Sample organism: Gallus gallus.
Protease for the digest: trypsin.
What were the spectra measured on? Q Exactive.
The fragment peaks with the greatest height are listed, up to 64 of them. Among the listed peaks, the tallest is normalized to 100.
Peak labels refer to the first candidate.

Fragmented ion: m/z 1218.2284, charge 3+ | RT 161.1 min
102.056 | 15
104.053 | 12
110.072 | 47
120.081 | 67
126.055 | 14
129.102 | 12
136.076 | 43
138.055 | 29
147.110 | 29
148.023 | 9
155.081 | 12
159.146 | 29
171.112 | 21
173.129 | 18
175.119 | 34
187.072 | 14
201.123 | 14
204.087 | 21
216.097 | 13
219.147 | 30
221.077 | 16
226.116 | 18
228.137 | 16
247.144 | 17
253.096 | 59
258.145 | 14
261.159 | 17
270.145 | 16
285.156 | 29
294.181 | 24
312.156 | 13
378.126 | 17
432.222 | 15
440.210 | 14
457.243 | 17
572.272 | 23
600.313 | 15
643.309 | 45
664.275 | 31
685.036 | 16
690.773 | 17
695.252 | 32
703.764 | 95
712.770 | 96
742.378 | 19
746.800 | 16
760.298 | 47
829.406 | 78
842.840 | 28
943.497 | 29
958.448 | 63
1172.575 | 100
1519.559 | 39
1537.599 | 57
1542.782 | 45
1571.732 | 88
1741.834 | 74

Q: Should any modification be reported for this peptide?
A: No, there is none to report.

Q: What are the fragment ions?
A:
- 1172.575: y10+
- 712.770: b13++
- 703.764: b13-H2O++
- 1571.732: y14+
- 829.406: y7+
- 1741.834: y16+
- 120.081: immonium F
- 958.448: y8+
- 253.096: b2+
- 1537.599: b14+
- 760.298: b14-H2O++
- 110.072: immonium H
- 643.309: y5+
- 136.076: immonium Y
- 664.275: b6+
- 219.147: FV-CO internal
- 285.156: VQG internal
- 147.110: y1+
- 842.840: b15++
- 294.181: y2+
- 572.272: y4+
- 204.087: b4++
- 171.112: GL internal
- 742.378: y6+
- 173.129: VT-CO internal
- 457.243: y3+
- 261.159: IF internal
- 247.144: FV internal
- 102.056: immonium E
- 432.222: FVQG internal
- 258.145: SVA internal
- 201.123: VT internal
- 187.072: GE internal
- 440.210: y3-NH3+
- 216.097: NT internal
- 129.102: y1-H2O+
- 155.081: PG internal

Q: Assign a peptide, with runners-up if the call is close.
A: HDPGEQDNSDNNTIFVQGLGENVTIESVADYFK (0.99)

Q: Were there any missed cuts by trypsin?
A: It has none.

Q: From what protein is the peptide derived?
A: RNA-binding protein FUS (Q6J4Y8), residues 242 to 274.